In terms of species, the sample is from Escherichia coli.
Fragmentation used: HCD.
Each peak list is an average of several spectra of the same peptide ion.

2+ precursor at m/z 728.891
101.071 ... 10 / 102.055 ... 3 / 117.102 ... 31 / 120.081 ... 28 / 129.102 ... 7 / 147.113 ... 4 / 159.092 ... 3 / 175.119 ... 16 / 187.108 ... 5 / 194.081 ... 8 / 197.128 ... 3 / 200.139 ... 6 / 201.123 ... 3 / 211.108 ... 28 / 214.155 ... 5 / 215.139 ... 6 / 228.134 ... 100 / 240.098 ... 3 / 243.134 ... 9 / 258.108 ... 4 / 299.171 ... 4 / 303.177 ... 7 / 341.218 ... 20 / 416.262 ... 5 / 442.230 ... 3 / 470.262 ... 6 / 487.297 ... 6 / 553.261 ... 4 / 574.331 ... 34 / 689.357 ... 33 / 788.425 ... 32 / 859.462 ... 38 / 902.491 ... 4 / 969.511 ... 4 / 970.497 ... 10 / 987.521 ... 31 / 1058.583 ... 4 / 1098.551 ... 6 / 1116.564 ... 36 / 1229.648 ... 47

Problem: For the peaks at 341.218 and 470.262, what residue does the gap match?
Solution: gap=129.044; residue=glutamate (E); residue mass=129.043

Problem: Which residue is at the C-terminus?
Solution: Arginine, i.e. R.

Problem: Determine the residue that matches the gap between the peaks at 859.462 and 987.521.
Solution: Between the peaks lies a gap of 128.059, matching glutamine (Q), for which the residue mass is 128.059.

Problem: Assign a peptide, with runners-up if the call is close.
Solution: VQLEQAVDSALQR, probability 0.99

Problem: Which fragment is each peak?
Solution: 175.119 -> y1, 303.177 -> y2, 416.262 -> y3, 487.297 -> y4, 574.331 -> y5, 689.357 -> y6, 788.425 -> y7, 859.462 -> y8, 987.521 -> y9, 1116.564 -> y10, 1229.648 -> y11, 228.134 -> b2, 341.218 -> b3, 470.262 -> b4, 969.511 -> y9-H2O, 1098.551 -> y10-H2O, 211.108 -> b2-NH3, 200.139 -> a2, 215.139 -> LE-CO internal, 240.098 -> EQ-H2O internal, 243.134 -> LE internal, 258.108 -> EQ internal, 299.171 -> QAV internal, 442.230 -> LEQA internal, 101.071 -> Imm-Q, 102.055 -> Imm-E

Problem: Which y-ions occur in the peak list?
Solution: y1, y2, y3, y4, y5, y6, y7, y8, y9, y10 and y11.

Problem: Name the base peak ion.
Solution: The signal at m/z 228.134 corresponds to b2, namely the first 2 residues (VQ), charge 1+.

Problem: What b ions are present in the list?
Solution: b2, b3 and b4.

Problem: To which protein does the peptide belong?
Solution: Putative inactive ferrous iron permease EfeU (efeU, P75901), residues 99 to 111.